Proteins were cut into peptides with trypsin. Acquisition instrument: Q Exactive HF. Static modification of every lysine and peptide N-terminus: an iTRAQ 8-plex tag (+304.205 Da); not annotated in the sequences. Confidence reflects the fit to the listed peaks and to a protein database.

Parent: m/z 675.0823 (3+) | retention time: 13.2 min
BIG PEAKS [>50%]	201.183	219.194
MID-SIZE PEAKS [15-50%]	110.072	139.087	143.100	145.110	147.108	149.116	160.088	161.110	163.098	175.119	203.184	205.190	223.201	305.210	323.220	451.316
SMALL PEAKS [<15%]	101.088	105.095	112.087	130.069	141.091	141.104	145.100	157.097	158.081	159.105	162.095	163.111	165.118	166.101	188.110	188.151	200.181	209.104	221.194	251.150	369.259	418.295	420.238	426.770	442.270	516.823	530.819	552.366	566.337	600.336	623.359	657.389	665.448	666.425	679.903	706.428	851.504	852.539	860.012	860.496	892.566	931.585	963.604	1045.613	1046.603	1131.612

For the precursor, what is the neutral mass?
A neutral mass of 2022.225 Da follows from (m/z − 1.00728) × 3.

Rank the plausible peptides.
#1 KDAHANLLTK (prob. 99%)

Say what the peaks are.
451.316: y1; 110.072: imm H; 305.210: tag ion; 552.366: y2; 623.359: b6(2+); 426.770: b2(2+); 665.448: y3; 852.539: b2; 530.819: b4(2+); 679.903: b7(2+); 369.259: b1(2+); 892.566: y5; 566.337: b5(2+); 963.604: y6